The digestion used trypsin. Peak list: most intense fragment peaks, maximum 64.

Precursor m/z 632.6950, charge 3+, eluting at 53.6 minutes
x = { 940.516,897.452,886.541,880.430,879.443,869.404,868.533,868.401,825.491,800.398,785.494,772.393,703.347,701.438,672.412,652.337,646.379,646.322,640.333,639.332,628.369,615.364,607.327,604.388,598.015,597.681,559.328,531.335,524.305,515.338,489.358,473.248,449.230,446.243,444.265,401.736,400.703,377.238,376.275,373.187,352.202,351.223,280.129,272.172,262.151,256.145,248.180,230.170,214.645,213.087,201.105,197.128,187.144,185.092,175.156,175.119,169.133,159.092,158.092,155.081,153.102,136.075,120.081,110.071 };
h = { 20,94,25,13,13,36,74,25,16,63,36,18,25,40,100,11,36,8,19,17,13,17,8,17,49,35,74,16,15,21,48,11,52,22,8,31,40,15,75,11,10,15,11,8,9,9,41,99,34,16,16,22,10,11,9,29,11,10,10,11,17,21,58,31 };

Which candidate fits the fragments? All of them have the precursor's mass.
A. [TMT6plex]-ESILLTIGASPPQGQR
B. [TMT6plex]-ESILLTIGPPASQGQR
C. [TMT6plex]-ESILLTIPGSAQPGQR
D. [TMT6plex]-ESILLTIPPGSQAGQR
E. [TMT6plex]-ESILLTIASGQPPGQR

Answer: D ([TMT6plex]-ESILLTIPPGSQAGQR). Looking at matched b and y ions, we get 8 for A, 9 for B, 10 for C, 12 for D and 8 for E.

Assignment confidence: 0.99
Labelled peaks: 175.119 -> y1 | 646.322 -> y6 | 703.347 -> y7 | 800.398 -> y8 | 400.703 -> y8(2+) | 897.452 -> y9 | 449.230 -> y9(2+) | 446.243 -> b2 | 559.328 -> b3 | 672.412 -> b4 | 785.494 -> b5 | 886.541 -> b6 | 158.092 -> y1-17 | 879.443 -> y9-18 | 880.430 -> y9-17 | 868.533 -> b6-18 | 531.335 -> a3 | 230.170 -> tag ion